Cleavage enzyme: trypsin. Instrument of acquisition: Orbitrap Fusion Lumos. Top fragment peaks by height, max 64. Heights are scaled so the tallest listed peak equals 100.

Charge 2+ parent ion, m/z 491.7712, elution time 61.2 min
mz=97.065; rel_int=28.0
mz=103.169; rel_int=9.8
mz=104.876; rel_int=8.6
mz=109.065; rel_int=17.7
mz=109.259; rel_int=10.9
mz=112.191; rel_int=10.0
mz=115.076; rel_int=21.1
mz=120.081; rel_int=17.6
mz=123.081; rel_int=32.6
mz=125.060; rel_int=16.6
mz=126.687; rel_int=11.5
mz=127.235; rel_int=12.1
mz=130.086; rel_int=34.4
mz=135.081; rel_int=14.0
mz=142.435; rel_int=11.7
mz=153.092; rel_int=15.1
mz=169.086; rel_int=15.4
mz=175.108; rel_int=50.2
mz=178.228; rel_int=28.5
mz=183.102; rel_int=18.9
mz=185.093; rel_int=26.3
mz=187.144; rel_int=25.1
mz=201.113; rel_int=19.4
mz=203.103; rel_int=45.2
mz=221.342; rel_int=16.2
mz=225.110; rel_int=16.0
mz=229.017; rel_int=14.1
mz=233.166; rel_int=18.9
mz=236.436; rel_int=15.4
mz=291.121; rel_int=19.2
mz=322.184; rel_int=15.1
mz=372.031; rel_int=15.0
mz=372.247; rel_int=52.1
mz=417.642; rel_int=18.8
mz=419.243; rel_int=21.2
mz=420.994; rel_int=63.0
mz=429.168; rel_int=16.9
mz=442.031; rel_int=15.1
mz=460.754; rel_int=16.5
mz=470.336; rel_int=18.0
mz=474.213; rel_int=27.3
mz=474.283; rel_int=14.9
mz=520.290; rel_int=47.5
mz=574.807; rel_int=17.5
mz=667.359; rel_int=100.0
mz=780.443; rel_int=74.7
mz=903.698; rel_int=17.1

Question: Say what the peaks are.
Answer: 419.243 is y3 +PFR, 520.290 is y4 +T, 667.359 is y5 +F, 780.443 is y6 +L, 203.103 is b2 +TT, 185.093 is b2-18, 175.108 is a2, 120.081 is immonium F

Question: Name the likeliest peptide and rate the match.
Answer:
- TTLFTPFR | 99%

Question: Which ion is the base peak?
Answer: Peak at m/z 667.359, assigned y5: the last 5 residues (FTPFR), charge 1+.

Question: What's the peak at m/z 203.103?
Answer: What appears at m/z 203.103 is b2, namely the first 2 residues (TT), charge 1+.

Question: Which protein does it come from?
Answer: DNA repair and recombination protein RAD54, putative (PBANKA_1226800, A0A509ANP1), residues 46 to 53.